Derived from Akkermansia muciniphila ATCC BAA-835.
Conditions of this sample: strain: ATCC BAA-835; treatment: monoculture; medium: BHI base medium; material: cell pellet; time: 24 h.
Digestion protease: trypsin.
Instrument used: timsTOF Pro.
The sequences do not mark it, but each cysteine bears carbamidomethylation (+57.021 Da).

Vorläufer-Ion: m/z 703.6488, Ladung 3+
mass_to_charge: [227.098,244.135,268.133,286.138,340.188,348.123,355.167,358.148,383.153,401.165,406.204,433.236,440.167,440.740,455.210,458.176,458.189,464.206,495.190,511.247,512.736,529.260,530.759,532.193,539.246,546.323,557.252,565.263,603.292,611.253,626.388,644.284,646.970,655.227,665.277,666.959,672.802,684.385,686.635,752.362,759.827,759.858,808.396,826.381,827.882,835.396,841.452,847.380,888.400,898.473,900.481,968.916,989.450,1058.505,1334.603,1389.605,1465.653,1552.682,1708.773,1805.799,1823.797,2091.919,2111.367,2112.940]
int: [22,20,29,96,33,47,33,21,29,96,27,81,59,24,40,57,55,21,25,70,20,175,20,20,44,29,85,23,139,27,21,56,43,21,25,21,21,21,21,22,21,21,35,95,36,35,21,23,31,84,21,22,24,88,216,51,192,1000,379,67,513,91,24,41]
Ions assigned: 433.236 [y4], 546.323 [y5 +I], 841.452 [y8 +GTH], 898.473 [y9 +G], 1058.505 [y10 +C], 603.292 [y11(2+) +F], 1334.603 [y12 +E], 1465.653 [y13 +M], 1552.682 [y14 +S], 826.381 [y15(2+) +V], 1708.773 [y16 +G], 1823.797 [y17 +D], 286.138 [b3 +DGL], 401.165 [b4 +D], 458.189 [b5 +G], 557.252 [b6 +V], 644.284 [b7 +S], 440.740 [y9-18(2+)], 1805.799 [y17-18], 268.133 [b3-18], 383.153 [b4-18], 539.246 [b6-18], 529.260 [a6], 348.123 [int. SME], 495.190 [int. SMEF]
Peptide: DGLDGVSMEFCGGTHIANTK
Assignment confidence: 99%
Molecular formula: C87H137N25O32S2 | Calculated mass: 2107.9303 Da | Precursor mass error: -2.7 ppm | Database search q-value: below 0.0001 | From protein: Alanine--tRNA ligase (alaS, B2UKT4) | Position in protein: 685-704 | Measured neutral mass: 2107.925 Da | Stretches of unproven order: D1-L3, G13-H15, A17-K20